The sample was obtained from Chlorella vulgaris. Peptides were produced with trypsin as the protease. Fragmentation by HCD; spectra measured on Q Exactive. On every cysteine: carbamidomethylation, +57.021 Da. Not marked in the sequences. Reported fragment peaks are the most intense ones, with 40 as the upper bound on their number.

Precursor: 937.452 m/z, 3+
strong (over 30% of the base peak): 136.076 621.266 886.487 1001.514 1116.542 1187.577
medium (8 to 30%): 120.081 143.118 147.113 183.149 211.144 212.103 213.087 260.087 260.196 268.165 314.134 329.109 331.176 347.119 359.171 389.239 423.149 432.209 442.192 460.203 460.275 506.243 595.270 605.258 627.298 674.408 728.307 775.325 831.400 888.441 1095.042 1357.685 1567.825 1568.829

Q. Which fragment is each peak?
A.
- 120.081: imm. F
- 136.076: imm. Y
- 147.113: y1+
- 183.149: internal-PL-CO
- 211.144: internal-PL
- 212.103: internal-PGG
- 213.087: internal-DP
- 260.087: b3+
- 260.196: y2+
- 268.165: internal-PLG
- 314.134: internal-PDT
- 329.109: b4-H2O+
- 347.119: b4+
- 359.171: internal-PGGF
- 389.239: y3+
- 432.209: a5+
- 442.192: b5-H2O+
- 460.203: b5+
- 460.275: y4+
- 605.258: b6-H2O+
- 621.266: internal-PGGFFD
- 627.298: internal-PDTLAE
- 674.408: y6+
- 886.487: y8+
- 1001.514: y9+
- 1116.542: y10+
- 1187.577: y11+
- 1357.685: y13+
- 1567.825: y15+
- 1568.829: y15+ isotope

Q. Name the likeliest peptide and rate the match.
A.
1) SGDSLYPGGFFDPLGLADDPDTLAELK 99%